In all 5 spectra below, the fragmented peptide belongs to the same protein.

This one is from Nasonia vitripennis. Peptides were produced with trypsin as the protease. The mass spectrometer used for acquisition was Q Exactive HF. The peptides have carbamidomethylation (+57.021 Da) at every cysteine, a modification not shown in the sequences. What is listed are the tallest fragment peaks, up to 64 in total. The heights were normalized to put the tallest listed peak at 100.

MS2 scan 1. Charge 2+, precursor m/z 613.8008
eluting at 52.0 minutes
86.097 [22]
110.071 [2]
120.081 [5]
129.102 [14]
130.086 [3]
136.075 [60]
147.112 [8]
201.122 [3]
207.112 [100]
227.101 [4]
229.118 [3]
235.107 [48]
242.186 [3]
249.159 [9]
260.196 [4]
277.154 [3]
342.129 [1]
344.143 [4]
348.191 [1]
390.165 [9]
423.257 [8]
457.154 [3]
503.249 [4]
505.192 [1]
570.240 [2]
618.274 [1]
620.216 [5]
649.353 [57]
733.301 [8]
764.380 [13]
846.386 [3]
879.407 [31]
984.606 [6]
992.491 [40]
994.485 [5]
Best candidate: AYLDDPEYIK
How sure: firm, 99%
Fragment matches: 207.11 [a2] | 136.08 [imm Y] | 649.35 [y5] | 235.11 [b2] | 992.49 [y8] | 879.41 [y7] | 86.10 [imm L/I] | 129.10 [y1-H2O] | 764.38 [y6] | 249.16 [int. YL-CO] | 390.17 [int. PEY] | 147.11 [y1] | 423.26 [y3] | 503.25 [int. PEYI] | 227.10 [int. PE] | 344.14 [int. LDD] | 260.20 [y2] | 201.12 [int. LD-CO] | 457.15 [int. DDPE] | 277.15 [int. YL] | 229.12 [int. LD] | 130.09 [y1-NH3] | 242.19 [y2-H2O] | 505.19 [int. DPEY] | 348.19 [b3] | 342.13 [int. DPE]

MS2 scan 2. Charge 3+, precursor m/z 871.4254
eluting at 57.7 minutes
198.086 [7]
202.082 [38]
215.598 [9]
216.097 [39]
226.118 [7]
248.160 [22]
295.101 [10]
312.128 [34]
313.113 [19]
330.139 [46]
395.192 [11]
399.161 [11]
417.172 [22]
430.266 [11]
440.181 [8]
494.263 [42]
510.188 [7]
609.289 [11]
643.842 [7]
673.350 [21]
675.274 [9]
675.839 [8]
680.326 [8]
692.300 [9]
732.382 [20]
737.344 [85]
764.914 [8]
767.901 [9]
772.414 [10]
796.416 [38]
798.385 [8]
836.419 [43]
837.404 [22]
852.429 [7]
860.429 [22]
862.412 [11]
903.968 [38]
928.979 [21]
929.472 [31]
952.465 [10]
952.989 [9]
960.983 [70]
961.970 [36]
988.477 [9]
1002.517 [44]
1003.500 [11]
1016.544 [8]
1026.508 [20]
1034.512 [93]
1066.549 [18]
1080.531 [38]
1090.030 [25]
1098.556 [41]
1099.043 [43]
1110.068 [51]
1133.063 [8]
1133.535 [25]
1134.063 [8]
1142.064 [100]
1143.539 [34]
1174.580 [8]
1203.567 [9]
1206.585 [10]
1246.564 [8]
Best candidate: NSQSQFNSQGALRNPFVGADVM[Oxidation]TK
How sure: firm, 99%
Fragment matches: 1142.06 [y21²⁺] | 1034.51 [y19²⁺] | 737.34 [y7] | 960.98 [y18²⁺] | 330.14 [b3] | 1002.52 [y19-CH4SO²⁺] | 836.42 [y8] | 494.26 [y4] | 1098.56 [y20²⁺] | 216.10 [int. SQ] | 1080.53 [y10] | 202.08 [b2] | 903.97 [y17²⁺] | 796.42 [y15²⁺] | 312.13 [b3-H2O] | 1133.54 [y21-NH3²⁺] | 1090.03 [y20-NH3²⁺] | 417.17 [b4] | 248.16 [y2] | 860.43 [y16²⁺] | 928.98 [y18-CH4SO²⁺] | 673.35 [y7-CH4SO] | 732.38 [y13²⁺] | 313.11 [b3-NH3] | 1066.55 [y20-CH4SO²⁺] | 399.16 [b4-H2O] | 395.19 [y3] | 609.29 [y5] | 430.27 [y4-CH4SO] | 772.41 [y8-CH4SO] | 952.47 [y18-NH3²⁺] | 675.27 [b6-NH3] | 692.30 [b6] | 767.90 [y14²⁺] | 680.33 [y6] | 1016.54 [y10-CH4SO] | 675.84 [y12²⁺] | 1133.06 [y21-H2O²⁺] | 198.09 [int. SQ-H2O] | 643.84 [y12-CH4SO²⁺]

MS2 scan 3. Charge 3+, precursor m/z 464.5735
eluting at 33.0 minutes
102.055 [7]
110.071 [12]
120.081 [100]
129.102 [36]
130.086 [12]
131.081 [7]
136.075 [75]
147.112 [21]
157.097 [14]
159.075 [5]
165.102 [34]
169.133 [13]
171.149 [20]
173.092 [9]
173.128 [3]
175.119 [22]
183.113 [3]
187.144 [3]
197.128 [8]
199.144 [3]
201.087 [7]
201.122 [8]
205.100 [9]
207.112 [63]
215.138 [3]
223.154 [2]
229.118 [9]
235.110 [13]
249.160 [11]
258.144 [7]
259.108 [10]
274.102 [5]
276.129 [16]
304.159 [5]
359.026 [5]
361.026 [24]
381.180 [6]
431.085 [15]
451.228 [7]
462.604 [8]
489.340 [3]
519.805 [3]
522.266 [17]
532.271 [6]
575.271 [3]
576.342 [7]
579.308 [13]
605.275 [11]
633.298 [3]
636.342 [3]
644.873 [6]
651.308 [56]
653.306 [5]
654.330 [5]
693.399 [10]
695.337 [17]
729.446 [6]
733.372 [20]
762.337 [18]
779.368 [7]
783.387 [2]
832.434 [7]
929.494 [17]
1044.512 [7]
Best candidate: AYIDPVKAEEEK
How sure: firm, 99%
Fragment matches: 136.08 [imm Y] | 207.11 [a2] | 129.10 [y1-H2O] | 147.11 [y1] | 733.37 [y6] | 929.49 [y8] | 235.11 [b2] | 579.31 [y10²⁺] | 130.09 [y1-NH3] | 605.28 [y5] | 259.11 [y4-NH3²⁺] | 258.14 [y2-H2O] | 832.43 [y7] | 102.06 [imm E] | 1044.51 [y9]

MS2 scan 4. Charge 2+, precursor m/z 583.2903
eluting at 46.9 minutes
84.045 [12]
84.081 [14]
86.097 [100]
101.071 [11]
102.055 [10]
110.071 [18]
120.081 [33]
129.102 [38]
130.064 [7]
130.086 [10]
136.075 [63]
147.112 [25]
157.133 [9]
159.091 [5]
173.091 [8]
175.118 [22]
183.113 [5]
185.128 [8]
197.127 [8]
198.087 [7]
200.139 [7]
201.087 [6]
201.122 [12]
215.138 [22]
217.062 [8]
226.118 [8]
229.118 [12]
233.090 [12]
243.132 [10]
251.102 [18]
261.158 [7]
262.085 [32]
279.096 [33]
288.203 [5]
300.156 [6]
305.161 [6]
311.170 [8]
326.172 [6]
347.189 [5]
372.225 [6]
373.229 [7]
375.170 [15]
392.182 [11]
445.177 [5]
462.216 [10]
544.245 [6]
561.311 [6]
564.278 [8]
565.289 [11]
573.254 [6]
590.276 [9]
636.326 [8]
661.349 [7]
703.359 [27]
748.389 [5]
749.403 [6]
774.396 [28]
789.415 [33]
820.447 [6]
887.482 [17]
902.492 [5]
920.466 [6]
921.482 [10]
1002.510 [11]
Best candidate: YDLALQDAEK
How sure: firm, 99%
Fragment matches: 86.10 [imm L/I] | 136.08 [imm Y] | 129.10 [y1-H2O] | 279.10 [b2] | 774.40 [y7] | 703.36 [y6] | 147.11 [y1] | 251.10 [a2] | 887.48 [y8] | 84.08 [imm K-NH3] | 201.12 [int. DL-CO] | 229.12 [int. DL] | 84.05 [imm E-H2O] | 1002.51 [y9] | 392.18 [b3] | 101.07 [imm Q] | 102.06 [imm E] | 130.09 [y1-NH3] | 462.22 [y4] | 590.28 [y5] | 157.13 [int. LA-CO] | 173.09 [int. AE-CO] | 185.13 [int. LA] | 573.25 [y5-NH3] | 300.16 [int. DLA] | 201.09 [int. AE] | 347.19 [y3]

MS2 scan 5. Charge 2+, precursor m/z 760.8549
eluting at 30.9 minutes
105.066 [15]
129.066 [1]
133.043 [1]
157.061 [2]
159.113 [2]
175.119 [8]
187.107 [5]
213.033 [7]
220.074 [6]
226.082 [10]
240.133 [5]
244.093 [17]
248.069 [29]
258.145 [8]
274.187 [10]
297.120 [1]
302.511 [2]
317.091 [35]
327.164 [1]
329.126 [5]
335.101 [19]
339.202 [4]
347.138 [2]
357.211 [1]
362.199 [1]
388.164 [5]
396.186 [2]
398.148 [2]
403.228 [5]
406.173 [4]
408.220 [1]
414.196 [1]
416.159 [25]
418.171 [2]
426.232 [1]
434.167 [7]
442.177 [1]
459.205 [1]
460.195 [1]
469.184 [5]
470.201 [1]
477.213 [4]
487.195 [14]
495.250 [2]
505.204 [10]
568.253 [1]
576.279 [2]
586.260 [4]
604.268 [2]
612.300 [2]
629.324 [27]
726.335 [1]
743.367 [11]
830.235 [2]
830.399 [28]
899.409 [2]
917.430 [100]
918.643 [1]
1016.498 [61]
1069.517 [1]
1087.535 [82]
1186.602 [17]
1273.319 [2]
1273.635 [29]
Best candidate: SCSVAVSSNPEEVR
How sure: firm, 99%
Fragment matches: 917.43 [y8] | 1087.54 [y10] | 1016.50 [y9] | 317.09 [b3-H2O] | 248.07 [b2] | 1273.64 [y12] | 830.40 [y7] | 629.32 [y5] | 416.16 [b4-H2O] | 335.10 [b3] | 1186.60 [y11] | 487.20 [b5-H2O] | 743.37 [y6] | 274.19 [y2] | 505.20 [b5] | 258.15 [int. SVA] | 175.12 [y1] | 434.17 [b4] | 220.07 [a2] | 187.11 [int. SV] | 403.23 [y3] | 329.13 [int. CSV-H2O] | 240.13 [int. SVA-H2O] | 586.26 [b6-H2O] | 406.17 [a4] | 477.21 [a5] | 159.11 [int. SV-CO] | 418.17 [int. CSVA] | 604.27 [b6] | 347.14 [int. CSV] | 612.30 [y5-NH3] | 576.28 [a6] | 133.04 [imm C(cam)] | 1069.52 [y10-H2O] | 357.21 [int. SVAV] | 726.34 [y6-NH3]

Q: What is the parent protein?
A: Stress-induced-phosphoprotein 1 (100119701, A0A7M7G5E0).

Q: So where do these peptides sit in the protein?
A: YDLALQDAEK (54-63), NSQSQFNSQGALRNPFVGADVMTK (120-143), AYLDDPEYIK (152-161), AYIDPVKAEEEK (362-373), SCSVAVSSNPEEVR (479-492).

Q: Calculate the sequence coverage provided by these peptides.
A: 70 of its 549 residues (13%).